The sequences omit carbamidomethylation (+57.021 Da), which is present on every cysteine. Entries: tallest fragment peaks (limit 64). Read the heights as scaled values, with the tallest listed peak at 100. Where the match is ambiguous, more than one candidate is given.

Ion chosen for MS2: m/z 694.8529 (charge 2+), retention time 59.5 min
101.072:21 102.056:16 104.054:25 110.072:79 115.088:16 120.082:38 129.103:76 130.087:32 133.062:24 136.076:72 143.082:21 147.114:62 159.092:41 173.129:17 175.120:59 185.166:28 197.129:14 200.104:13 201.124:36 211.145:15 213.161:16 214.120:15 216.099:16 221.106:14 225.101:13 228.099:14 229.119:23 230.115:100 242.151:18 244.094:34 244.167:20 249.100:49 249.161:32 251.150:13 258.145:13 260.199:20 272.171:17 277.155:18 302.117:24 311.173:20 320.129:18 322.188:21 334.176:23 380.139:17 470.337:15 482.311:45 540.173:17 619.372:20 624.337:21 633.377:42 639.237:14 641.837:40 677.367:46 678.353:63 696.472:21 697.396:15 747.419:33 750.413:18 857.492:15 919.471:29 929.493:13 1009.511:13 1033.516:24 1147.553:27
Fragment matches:
175.120 y(1)
322.188 y(2)
633.377 y(5)
747.419 y(6)
919.471 y(8)
1033.516 y(9)
1147.553 y(10)
143.082 b(2)
242.151 b(3)
115.088 a(2)
120.082 imm(F)
Best hit: AAVNNGDNPTLFR (near certain, 99%)
Mods: none | Theoretical neutral mass: 1387.6844 Da | Matched intensity: 18% | Bond coverage: 8 of 12 | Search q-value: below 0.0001 | From protein: CCT-beta (CCT2, Q59YC4) | Residues: 138-150 | Species: Candida albicans

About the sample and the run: Organism(s): Candida albicans. Experimental condition: material: isolated mitochondria; extract: FASP trypsin digest. Proteins were cut into peptides with trypsin. Instrument = LTQ Orbitrap Elite; fragmentation = HCD.